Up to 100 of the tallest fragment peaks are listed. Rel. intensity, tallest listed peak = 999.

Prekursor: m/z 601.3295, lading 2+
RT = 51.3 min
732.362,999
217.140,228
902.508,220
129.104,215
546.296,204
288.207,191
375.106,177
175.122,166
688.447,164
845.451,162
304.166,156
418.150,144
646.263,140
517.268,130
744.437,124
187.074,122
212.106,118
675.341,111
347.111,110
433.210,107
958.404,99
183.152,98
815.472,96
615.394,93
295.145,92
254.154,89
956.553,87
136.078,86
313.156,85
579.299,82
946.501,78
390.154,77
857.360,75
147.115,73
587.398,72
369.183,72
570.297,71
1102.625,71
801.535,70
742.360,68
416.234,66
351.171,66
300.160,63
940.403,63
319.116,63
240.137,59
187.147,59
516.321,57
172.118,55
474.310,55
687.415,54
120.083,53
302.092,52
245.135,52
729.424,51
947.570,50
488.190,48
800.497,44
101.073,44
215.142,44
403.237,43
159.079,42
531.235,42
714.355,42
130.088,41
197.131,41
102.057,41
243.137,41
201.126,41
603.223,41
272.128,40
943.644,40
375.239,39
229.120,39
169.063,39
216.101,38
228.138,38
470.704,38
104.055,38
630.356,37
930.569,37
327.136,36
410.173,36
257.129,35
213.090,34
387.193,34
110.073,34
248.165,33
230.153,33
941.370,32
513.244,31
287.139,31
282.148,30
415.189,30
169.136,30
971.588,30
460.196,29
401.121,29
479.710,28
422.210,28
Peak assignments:
102.06  a1
159.08  a2
169.06  b2-H2O
175.12  y1
187.07  b2
282.15  b3-H2O
288.21  y2
300.16  b3
369.18  b4-H2O
387.19  b4
403.24  y3
516.32  y4
615.39  y5
744.44  y6
815.47  y7
902.51  y8
Assignment: EGISAEVIDLR
Conf.: very likely
Other contenders: none
Modifications: none
Chemical formula: C51H88N14O19
Calculated mass: 1200.6350 Da
Explained intensity: 18%
Backbone bonds with an ion: 9 of 10
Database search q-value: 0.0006
Protein: Alpha-ketoacid dehydrogenase subunit beta (pdhB, A0A1D2LSI4)
Species: Brochothrix thermosphacta
Precursor neutral mass: 1200.644 Da
Likely co-fragmented peptide: VGDELTLVVTR, charge 2, m/z 601.35; its peaks: b3 272.13, y3 375.24, y4 474.31, y5 587.40, y6 688.45, y7 801.54, y8 930.57, y10 1102.63

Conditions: Experimental condition: material: bacterial cells; medium: meat simulation medium; time: exponential growth phase. Enzymatic digestion was performed using trypsin. Acquisition: HCD on Q Exactive HF-X.